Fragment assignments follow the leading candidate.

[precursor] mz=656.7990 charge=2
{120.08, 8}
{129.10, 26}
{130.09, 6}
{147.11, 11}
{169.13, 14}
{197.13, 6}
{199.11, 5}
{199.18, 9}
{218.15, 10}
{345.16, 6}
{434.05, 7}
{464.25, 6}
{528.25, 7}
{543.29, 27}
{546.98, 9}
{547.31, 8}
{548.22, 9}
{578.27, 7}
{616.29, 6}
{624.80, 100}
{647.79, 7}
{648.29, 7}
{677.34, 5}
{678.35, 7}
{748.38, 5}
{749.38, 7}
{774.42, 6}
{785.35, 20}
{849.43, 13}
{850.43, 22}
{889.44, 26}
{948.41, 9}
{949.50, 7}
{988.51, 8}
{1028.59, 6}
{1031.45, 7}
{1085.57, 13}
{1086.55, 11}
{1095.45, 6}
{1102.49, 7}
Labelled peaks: {"624.80": "precursor-CH4SO²⁺", "129.10": "y1-H2O", "785.35": "b7", "147.11": "y1", "218.15": "y2", "548.22": "b9²⁺", "948.41": "b8", "1031.45": "b9-CH4SO", "1102.49": "b10-CH4SO", "528.25": "y4", "648.29": "precursor-NH3²⁺", "647.79": "precursor-H2O²⁺", "1095.45": "b9", "464.25": "y4-CH4SO", "130.09": "y1-NH3", "199.11": "a2"}
First choice: PESERADYM(ox)AK
Reliability: 0.75

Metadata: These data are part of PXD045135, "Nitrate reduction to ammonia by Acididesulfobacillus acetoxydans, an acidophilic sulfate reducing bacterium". The sample derives from Acididesulfobacillus acetoxydans. Sample details: strain: DSM 29876; material: cells; medium: anoxic basal medium with glycerol and yeast extract; time: mid-exponential phase; treatment: sulfate as electron acceptor (20 mM sulfate). Digestion of the proteins employed trypsin. Acquired on Orbitrap Exploris 480 with HCD.